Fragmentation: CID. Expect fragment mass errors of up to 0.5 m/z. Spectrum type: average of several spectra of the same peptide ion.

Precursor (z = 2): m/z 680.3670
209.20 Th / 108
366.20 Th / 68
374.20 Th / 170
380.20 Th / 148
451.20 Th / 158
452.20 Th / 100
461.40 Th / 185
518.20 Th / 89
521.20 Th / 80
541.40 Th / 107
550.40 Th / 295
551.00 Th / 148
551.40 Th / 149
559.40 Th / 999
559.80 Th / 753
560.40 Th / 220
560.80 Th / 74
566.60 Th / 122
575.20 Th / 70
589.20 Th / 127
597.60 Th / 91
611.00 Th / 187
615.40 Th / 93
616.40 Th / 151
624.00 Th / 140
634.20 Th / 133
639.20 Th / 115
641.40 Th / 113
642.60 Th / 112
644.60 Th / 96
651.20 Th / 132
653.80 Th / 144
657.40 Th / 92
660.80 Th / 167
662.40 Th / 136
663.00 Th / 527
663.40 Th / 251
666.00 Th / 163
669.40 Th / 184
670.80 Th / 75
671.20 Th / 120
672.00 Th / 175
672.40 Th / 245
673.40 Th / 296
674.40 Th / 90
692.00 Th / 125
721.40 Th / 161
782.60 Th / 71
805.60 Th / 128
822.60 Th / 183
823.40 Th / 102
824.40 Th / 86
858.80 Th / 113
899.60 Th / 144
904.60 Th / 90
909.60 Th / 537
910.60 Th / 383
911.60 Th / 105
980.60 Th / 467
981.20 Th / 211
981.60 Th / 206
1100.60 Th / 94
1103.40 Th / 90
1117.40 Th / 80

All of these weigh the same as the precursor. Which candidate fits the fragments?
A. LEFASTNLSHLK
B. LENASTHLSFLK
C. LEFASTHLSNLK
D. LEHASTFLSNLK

Choice D (LEHASTFLSNLK). In terms of matched b and y ions, the counts are 8 for A, 6 for B, 8 for C and 15 for D.

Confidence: 0.99
Marked peaks:
- 374.20: y3
- 461.40: y4
- 721.40: y6
- 822.60: y7
- 909.60: y8
- 980.60: y9
- 559.40: y10(2+)
- 624.00: y11(2+)
- 380.20: b3
- 451.20: b4
- 639.20: b6
- 899.60: b8
- 1100.60: b10
- 521.20: b5-17
- 823.40: y7 isotope
- 910.60: y8 isotope